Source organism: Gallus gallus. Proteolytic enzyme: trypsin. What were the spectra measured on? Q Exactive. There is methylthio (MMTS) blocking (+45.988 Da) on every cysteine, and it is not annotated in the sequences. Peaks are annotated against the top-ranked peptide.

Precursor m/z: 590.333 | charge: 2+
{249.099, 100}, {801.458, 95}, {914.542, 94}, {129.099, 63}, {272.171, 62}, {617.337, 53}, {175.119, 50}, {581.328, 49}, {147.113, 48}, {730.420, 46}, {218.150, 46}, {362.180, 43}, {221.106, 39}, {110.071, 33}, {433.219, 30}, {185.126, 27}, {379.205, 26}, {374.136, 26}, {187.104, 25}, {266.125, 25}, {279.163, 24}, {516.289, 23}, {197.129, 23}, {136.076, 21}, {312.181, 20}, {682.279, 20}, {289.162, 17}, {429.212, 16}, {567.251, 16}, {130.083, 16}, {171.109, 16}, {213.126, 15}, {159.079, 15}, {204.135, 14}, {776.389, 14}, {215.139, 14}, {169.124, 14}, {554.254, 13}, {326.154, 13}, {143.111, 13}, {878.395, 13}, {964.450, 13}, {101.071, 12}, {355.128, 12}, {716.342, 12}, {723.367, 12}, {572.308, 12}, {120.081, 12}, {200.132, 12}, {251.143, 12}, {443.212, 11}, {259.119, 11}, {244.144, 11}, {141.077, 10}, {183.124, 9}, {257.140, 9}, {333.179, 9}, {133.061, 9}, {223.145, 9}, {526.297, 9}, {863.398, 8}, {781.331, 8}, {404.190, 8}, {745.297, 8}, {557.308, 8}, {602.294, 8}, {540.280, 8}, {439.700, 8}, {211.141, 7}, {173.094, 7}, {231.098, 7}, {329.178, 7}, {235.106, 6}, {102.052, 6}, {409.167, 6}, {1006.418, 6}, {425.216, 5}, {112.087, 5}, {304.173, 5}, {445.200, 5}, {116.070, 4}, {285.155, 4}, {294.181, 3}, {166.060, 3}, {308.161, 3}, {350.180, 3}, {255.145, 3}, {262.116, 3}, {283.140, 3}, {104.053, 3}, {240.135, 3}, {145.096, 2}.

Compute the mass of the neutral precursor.
1178.651 Da, where the mass equals 2 times (m/z − 1.00728).

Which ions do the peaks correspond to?
249.10 b2-NH3; 801.46 y8; 914.54 y9; 617.34 y6; 175.12 y1; 581.33 p-H2O++; 730.42 y7; 362.18 b3-NH3; 110.07 imm(H); 433.22 b4-NH3; 379.21 b3; 266.13 b2; 516.29 y5; 197.13 int(LT-H2O); 215.14 int(LT); 101.07 a1; 112.09 imm(R-NH3); 285.16 int(GQV)

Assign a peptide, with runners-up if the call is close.
QHLALTGGQVR
Assignment confidence: near certain

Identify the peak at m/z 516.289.
The ion at m/z 516.289 is y5, corresponding to the last 5 residues (GGQVR), charge 1+.

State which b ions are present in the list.
b2 and b3.